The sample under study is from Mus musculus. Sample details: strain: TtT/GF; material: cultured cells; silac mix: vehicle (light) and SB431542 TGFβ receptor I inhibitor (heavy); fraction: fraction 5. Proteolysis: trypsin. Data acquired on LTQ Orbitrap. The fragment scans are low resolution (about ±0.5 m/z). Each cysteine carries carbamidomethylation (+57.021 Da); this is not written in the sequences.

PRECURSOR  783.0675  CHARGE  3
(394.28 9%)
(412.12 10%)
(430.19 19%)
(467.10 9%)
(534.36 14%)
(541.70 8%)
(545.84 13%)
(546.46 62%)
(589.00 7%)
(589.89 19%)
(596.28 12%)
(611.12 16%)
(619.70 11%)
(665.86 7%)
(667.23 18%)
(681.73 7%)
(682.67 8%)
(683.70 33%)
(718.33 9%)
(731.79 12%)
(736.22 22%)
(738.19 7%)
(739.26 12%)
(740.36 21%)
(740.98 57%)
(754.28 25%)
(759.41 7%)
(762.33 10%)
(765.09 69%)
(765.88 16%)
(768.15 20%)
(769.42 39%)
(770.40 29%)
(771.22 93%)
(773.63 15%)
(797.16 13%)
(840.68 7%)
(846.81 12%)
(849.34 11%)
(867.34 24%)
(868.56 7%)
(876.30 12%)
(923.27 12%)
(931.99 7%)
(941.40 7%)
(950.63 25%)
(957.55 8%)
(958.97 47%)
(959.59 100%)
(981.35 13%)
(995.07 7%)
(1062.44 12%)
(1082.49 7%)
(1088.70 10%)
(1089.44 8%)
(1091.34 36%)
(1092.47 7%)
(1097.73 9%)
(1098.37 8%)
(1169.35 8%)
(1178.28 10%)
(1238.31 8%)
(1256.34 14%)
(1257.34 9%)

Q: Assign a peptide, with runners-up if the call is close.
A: LGSTAPQVLNTSSPAQQAENEAK[Label:13C(6)] (99%)

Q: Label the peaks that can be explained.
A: 412.12 [b5-18] | 430.19 [b5] | 467.10 [y4] | 541.70 [b11^2] | 546.46 [y10^2] | 589.89 [y11^2] | 596.28 [y5] | 619.70 [b13-18^2] | 667.23 [y6] | 683.70 [y13^2] | 736.22 [b8-18] | 740.98 [y14^2] | 754.28 [b8] | 797.16 [y15^2] | 840.68 [b17^2] | 846.81 [y16^2] | 849.34 [b9-18] | 867.34 [b9] | 876.30 [b18^2] | 923.27 [y8] | 931.99 [b19-18^2] | 959.59 [y18^2] | 981.35 [b10] | 995.07 [y19^2] | 1062.44 [b21^2] | 1082.49 [b11] | 1091.34 [y10] | 1092.47 [y10 isotope] | 1169.35 [b12] | 1178.28 [y11] | 1256.34 [b13] | 1257.34 [b13 isotope]

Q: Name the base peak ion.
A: Peak m/z 959.59 -> y18^2: the last 18 residues (PQVLNTSSPAQQAENEAK), charge 2+.

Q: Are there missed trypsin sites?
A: It has none.

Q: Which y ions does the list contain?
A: y4, y5, y6, y8, y10, y11, y13, y14, y15, y16, y18 and y19.

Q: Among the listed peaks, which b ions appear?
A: b5, b8, b9, b10, b11, b12, b13, b17, b18 and b21.